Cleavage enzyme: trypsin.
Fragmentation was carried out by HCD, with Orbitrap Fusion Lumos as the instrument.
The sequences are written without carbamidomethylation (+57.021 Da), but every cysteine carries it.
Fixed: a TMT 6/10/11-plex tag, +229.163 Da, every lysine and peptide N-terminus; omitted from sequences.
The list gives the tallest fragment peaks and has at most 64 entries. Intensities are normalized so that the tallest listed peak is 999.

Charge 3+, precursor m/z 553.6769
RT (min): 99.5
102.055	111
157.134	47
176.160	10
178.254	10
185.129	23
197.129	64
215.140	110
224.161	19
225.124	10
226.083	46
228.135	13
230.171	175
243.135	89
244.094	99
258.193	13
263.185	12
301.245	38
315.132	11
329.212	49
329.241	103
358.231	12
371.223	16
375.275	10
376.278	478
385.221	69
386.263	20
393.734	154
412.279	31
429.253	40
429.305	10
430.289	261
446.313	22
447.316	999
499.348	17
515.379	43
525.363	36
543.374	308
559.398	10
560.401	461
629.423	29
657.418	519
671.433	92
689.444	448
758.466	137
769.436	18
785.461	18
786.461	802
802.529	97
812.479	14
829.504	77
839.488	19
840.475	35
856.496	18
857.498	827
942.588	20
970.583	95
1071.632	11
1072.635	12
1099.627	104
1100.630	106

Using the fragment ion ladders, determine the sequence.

Taking the precursor at m/z 553.6769 with its charge of 3+, we get a neutral mass of 1658.009 Da.

In the y series, reading runs from the C-terminus and begins at water plus a proton (19.018):
y1 376.278: +357.260 = K(+229.16)
y2 447.316: +71.038 = A
y3 560.401: +113.085 = L/I
y4 689.444: +129.043 = E
y5 802.529: +113.085 = L/I
Delta (MH+ - last y): 856.49 = an unassigned stretch

b series (read from the N-terminus; start 1.007, a proton):
b1 329.241: +328.234 = V with the terminal +229.16
b2 430.289: +101.048 = T
b3 543.374: +113.085 = L/I
b4 657.418: +114.044 = N
b5 786.461: +129.043 = E
b6 857.498: +71.037 = A
b7 970.583: +113.085 = L/I
b8 1099.627: +129.044 = E
MH+ - H2O - last b ion: 541.38 = an unassigned stretch

The peptide that matches is VTINEAIEIAK, with a calculated mass of 1658.002 Da. Caveat: nothing in these steps tells L from I.

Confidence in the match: 99%
Identified fragments:
- 102.055: immonium E
- 157.134: internal-AI-CO
- 185.129: internal-AI
- 197.129: internal-TI-H2O
- 215.140: internal-TI
- 224.161: y2++
- 225.124: internal-IE-H2O
- 226.083: internal-NE-H2O
- 228.135: internal-IN
- 230.171: tag ion
- 243.135: internal-IE
- 244.094: internal-NE
- 301.245: a1
- 315.132: internal-NEA
- 329.241: b1
- 376.278: y1
- 412.279: b2-H2O
- 429.305: y2-H2O
- 430.289: b2
- 447.316: y2
- 515.379: a3
- 525.363: b3-H2O
- 543.374: b3
- 560.401: y3
- 629.423: a4
- 657.418: b4
- 671.433: y4-H2O
- 689.444: y4
- 758.466: a5
- 769.436: b5-NH3
- 786.461: b5
- 802.529: y5
- 829.504: a6
- 839.488: b6-H2O
- 840.475: b6-NH3
- 857.498: b6
- 942.588: a7
- 970.583: b7
- 1071.632: a8
- 1072.635: a8 isotope
- 1099.627: b8
- 1100.630: b8 isotope